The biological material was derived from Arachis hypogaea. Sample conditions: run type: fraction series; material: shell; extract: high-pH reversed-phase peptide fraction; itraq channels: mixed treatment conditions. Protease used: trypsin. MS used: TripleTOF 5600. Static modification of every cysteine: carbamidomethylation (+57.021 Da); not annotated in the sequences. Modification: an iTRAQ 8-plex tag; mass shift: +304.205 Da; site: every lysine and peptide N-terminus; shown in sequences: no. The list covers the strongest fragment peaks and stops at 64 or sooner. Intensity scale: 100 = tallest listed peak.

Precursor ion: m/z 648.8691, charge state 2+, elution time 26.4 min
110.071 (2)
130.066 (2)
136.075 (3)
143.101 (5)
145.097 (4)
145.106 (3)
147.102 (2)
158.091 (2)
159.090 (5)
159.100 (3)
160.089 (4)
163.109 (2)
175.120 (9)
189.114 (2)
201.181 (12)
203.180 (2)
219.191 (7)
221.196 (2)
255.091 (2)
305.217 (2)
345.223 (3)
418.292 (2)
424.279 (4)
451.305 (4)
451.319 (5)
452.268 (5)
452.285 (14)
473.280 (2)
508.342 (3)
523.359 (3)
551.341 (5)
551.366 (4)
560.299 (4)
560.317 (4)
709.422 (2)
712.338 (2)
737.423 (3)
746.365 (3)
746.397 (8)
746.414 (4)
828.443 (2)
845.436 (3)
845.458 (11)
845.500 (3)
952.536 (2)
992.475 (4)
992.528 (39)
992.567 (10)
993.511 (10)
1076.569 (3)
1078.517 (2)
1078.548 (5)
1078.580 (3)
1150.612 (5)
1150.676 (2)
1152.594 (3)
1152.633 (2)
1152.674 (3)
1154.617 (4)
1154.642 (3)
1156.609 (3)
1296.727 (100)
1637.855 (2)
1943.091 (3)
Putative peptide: FVWSQGIR (near certain)
PTMs: only the fixed ones | Chemical formula: C54[13C]7H93N16[15N]O14 | Calculated mass: 1295.7293 Da | Error: -4.4 ppm | Backbone bonds with an ion: 6 of 7 | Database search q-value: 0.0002 | Observed mass: 1295.724 Da
Ion assignments: 175.120 [y1]; 345.223 [y3]; 473.280 [y4]; 560.317 [y5]; 746.397 [y6]; 845.458 [y7]; 452.285 [b1]; 551.341 [b2]; 737.423 [b3]; 952.536 [b5]; 158.091 [y1-17]; 828.443 [y7-17]; 992.528 [b6-17]; 424.279 [a1]; 523.359 [a2]; 709.422 [a3]; 159.090 [Imm-W]